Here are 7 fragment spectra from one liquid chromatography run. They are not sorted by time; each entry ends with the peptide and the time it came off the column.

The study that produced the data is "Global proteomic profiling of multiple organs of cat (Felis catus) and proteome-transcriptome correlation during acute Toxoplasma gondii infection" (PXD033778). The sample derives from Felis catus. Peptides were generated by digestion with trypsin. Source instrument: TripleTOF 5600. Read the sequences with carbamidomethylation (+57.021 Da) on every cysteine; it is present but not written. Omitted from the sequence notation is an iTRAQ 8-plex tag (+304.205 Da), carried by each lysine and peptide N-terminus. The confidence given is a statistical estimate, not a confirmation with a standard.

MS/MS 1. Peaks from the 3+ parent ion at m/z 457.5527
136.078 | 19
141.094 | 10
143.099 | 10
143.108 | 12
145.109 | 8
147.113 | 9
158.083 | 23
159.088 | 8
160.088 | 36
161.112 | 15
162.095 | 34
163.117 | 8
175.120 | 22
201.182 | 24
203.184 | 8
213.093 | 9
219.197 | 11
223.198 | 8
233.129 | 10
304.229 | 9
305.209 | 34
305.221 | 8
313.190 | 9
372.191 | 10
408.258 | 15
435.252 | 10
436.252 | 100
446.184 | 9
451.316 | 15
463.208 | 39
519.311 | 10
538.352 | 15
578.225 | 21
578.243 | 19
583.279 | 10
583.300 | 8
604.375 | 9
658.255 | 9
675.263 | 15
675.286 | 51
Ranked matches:
- MM[+15.9949]IPDCQR (high, 95%)
Annotated peaks:
- 175.12: y1
- 463.21: y3
- 578.24: y4
- 675.29: y5
- 436.25: b1
- 583.28: b2
- 446.18: y3-NH3
- 658.26: y5-NH3
- 408.26: a1
Elution time: 21.5 minutes

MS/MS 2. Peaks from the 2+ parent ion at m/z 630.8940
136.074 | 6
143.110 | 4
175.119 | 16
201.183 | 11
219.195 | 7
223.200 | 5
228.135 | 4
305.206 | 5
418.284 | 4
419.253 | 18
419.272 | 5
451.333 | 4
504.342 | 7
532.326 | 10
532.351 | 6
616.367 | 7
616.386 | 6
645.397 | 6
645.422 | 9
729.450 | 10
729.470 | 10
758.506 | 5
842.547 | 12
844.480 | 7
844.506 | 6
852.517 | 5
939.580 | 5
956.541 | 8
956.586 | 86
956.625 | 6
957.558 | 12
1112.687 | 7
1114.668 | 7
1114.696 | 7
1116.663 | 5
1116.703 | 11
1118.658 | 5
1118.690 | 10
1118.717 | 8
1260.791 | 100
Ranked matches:
- NILLSQLR (very high, 99%)
Annotated peaks:
- 175.12: y1
- 616.39: y5
- 729.47: y6
- 842.55: y7
- 419.25: b1
- 645.42: b3
- 758.51: b4
- 956.59: b6-NH3
- 504.34: a2
- 1260.79: prec
Elution time: 35.7 minutes

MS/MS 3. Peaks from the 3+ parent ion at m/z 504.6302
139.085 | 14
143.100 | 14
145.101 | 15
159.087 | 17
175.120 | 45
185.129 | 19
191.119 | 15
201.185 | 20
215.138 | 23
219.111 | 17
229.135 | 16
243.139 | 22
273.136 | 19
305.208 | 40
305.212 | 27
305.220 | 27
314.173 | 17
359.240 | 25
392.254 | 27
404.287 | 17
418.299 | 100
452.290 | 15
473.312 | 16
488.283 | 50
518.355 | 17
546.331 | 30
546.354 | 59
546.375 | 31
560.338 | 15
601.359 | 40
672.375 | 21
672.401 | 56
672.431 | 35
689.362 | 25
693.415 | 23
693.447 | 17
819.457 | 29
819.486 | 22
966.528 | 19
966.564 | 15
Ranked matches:
- IQFFAIEIAR (very high, 99%)
Annotated peaks:
- 175.12: y1
- 359.24: y3
- 488.28: y4
- 601.36: y5
- 672.40: y6
- 819.49: y7
- 966.53: y8
- 418.30: b1
- 546.35: b2
- 693.42: b3
- 518.36: a2
- 185.13: internal-AI
- 191.12: internal-FA-CO
- 219.11: internal-FA
- 314.17: internal-AIE
- 305.21: intact tag
Elution time: 49.6 minutes

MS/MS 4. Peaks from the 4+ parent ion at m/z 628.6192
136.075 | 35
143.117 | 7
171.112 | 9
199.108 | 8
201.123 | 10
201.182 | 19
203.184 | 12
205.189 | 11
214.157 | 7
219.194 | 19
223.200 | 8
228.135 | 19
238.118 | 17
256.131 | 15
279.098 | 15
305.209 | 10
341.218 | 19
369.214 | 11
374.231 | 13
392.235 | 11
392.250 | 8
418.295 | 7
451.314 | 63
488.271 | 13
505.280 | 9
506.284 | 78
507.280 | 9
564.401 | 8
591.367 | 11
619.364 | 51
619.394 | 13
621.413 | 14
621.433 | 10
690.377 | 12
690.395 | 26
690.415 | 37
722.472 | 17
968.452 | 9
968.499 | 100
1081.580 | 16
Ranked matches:
- SNLAYDIVQLPTGLTGIK (very high, 99%)
Annotated peaks:
- 451.31: y1
- 564.40: y2
- 621.43: y3
- 722.47: y4
- 392.25: b1
- 506.28: b2
- 619.36: b3
- 690.42: b4
- 968.50: b6
- 1081.58: b7
- 488.27: b2-H2O
- 591.37: a3
- 143.12: internal-GL-CO
- 171.11: internal-GL
- 199.11: internal-PT
- 228.14: internal-NL
- 238.12: internal-PTG-H2O
- 256.13: internal-PTG
- 279.10: internal-YD
- 341.22: internal-IVQ
- 369.21: internal-LPTG
- 136.08: imm Y
Elution time: 48.4 minutes

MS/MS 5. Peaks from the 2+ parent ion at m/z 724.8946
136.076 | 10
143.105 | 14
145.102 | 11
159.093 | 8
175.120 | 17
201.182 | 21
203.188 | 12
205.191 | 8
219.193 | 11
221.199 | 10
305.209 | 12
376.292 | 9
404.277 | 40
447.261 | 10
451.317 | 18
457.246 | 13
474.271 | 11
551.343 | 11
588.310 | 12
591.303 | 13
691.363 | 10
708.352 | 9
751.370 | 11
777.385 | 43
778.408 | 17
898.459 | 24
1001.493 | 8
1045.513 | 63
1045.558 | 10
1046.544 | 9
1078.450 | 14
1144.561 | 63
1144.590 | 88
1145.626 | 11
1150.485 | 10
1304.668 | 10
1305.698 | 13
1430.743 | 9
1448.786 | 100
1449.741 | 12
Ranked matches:
- VFFYNPTTR (very high, 99%)
Annotated peaks:
- 175.12: y1
- 474.27: y4
- 588.31: y5
- 751.37: y6
- 898.46: y7
- 1045.51: y8
- 404.28: b1
- 551.34: b2
- 457.25: y4-NH3
- 376.29: a1
- 1448.79: prec
- 136.08: imm Y
Elution time: 36.1 minutes

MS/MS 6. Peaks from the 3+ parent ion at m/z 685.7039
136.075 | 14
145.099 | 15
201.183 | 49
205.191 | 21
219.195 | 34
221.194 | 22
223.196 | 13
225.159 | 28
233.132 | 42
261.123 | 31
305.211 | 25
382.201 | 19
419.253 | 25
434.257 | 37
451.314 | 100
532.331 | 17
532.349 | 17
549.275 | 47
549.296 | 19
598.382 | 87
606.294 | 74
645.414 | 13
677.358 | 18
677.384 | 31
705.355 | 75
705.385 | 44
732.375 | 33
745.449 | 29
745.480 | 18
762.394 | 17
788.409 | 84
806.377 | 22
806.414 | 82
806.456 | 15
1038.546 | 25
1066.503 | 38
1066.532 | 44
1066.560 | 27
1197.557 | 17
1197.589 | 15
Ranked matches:
- EDGVTPYMIFFK (very high, 99%)
Annotated peaks:
- 451.31: y1
- 598.38: y2
- 745.45: y3
- 434.26: b1
- 549.28: b2
- 606.29: b3
- 705.39: b4
- 806.41: b5
- 1066.53: b7
- 1197.59: b8
- 788.41: b5-H2O
- 261.12: internal-PY
- 136.08: imm Y
- 305.21: intact tag
Elution time: 48.2 minutes

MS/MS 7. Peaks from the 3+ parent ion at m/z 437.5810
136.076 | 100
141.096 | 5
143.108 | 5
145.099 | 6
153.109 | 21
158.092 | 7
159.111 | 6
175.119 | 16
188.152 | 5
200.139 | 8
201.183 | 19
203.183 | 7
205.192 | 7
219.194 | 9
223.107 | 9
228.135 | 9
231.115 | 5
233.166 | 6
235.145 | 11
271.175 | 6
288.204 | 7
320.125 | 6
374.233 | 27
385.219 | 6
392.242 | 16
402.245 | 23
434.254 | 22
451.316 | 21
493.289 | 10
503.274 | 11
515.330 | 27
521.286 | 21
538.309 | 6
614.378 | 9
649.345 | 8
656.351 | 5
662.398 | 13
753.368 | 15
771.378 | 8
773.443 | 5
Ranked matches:
- SEQFINLR (very high, 99%)
Annotated peaks:
- 175.12: y1
- 288.20: y2
- 402.25: y3
- 515.33: y4
- 662.40: y5
- 392.24: b1
- 521.29: b2
- 649.35: b3
- 158.09: y1-NH3
- 271.18: y2-NH3
- 385.22: y3-NH3
- 503.27: b2-H2O
- 493.29: a2
Elution time: 29.8 minutes